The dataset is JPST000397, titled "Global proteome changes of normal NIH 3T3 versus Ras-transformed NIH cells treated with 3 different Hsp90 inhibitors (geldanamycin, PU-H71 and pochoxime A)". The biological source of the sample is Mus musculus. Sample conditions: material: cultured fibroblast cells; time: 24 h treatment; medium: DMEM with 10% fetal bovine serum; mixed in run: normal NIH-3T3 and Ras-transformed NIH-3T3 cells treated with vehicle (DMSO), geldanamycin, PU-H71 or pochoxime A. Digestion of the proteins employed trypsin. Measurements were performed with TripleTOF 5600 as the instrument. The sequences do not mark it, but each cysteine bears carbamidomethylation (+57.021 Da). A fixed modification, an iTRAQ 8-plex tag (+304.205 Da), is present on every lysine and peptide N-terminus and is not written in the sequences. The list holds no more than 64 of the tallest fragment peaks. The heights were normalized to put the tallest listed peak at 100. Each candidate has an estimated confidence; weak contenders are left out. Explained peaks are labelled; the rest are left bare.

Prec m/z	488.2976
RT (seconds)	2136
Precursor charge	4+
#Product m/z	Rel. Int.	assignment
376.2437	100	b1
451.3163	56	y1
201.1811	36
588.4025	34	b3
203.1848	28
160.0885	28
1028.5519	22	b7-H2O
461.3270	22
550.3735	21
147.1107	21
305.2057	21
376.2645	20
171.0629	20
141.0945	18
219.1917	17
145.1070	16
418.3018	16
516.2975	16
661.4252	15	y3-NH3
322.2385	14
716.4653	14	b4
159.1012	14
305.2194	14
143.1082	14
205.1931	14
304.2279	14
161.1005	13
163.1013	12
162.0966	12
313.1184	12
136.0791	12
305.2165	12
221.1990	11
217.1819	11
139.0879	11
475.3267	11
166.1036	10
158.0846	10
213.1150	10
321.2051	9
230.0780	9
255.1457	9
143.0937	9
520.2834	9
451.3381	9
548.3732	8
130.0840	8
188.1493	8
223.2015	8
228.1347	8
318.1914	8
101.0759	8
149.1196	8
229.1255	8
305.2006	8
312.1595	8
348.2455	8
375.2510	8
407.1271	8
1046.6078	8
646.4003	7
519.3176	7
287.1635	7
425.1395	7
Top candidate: ALVQNDTLLQVK - 90%
Modified residues: only the fixed ones; Precursor mass error: -8.1 ppm; Intensity explained: 25%; From protein: H1.10 linker histone (H1f10, A0A991ENW0); Organism: Mus musculus; Residues the ladder does not order: L2-V3, N5-V11